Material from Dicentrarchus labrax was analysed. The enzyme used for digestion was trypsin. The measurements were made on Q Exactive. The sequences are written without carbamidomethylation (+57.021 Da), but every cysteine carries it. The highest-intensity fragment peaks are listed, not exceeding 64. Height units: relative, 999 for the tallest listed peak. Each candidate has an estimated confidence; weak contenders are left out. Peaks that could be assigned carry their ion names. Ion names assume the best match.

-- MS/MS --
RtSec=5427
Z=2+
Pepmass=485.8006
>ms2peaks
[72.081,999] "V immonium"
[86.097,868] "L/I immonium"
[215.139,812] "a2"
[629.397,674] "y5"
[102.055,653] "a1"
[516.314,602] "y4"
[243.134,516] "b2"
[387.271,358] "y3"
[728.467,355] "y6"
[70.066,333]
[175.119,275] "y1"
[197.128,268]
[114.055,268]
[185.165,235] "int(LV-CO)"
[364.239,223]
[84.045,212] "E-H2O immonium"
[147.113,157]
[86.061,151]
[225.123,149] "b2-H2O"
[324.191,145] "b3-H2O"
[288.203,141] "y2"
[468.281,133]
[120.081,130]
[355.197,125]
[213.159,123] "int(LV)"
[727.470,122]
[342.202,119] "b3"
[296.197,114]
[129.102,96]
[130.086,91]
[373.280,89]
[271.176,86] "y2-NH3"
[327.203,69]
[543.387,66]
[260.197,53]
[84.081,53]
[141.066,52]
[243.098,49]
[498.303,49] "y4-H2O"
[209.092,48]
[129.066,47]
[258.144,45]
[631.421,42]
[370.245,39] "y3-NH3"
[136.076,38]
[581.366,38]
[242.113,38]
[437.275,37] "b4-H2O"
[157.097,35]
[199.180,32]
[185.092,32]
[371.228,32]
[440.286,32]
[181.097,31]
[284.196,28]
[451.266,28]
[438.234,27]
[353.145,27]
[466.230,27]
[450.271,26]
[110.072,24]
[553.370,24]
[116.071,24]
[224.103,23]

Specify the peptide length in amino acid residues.
8 residues.

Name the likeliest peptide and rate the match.
ELVLEVIR 0.99

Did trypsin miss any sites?
None.

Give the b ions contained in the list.
b2 and b3.

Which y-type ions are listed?
y1, y2, y3, y4, y5 and y6.

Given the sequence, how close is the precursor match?
m/z (calc) = 485.8002; error = +0.8 ppm.